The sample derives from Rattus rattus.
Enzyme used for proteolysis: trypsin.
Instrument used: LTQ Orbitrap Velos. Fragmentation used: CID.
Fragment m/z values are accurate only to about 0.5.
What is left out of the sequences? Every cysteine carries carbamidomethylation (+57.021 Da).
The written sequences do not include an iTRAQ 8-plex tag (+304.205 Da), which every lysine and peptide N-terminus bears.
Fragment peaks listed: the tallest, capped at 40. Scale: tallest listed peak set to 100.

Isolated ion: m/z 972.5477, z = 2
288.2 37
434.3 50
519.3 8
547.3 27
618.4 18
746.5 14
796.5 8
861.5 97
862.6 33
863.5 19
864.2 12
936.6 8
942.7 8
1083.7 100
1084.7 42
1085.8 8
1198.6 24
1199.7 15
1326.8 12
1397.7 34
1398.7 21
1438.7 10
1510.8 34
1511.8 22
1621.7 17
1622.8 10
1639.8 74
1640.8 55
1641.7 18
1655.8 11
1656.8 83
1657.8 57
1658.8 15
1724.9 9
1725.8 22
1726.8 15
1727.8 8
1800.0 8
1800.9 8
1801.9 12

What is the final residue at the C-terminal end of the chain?
Arginine, R.

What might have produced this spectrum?
  EIAQDFKTDLR (99%)

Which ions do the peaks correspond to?
288.2 y2
434.3 b1
519.3 a2
547.3 b2
618.4 b3
746.5 b4
861.5 b5
862.6 b5 iso1
936.6 y5
1083.7 y6
1084.7 y6 iso1
1198.6 y7
1199.7 y7 iso1
1326.8 y8
1397.7 y9
1398.7 y9 iso1
1510.8 y10
1511.8 y10 iso1
1656.8 b9
1657.8 b9 iso1

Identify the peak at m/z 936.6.
The signal at m/z 936.6 is annotated y5: the last 5 residues (KTDLR), charge 1+.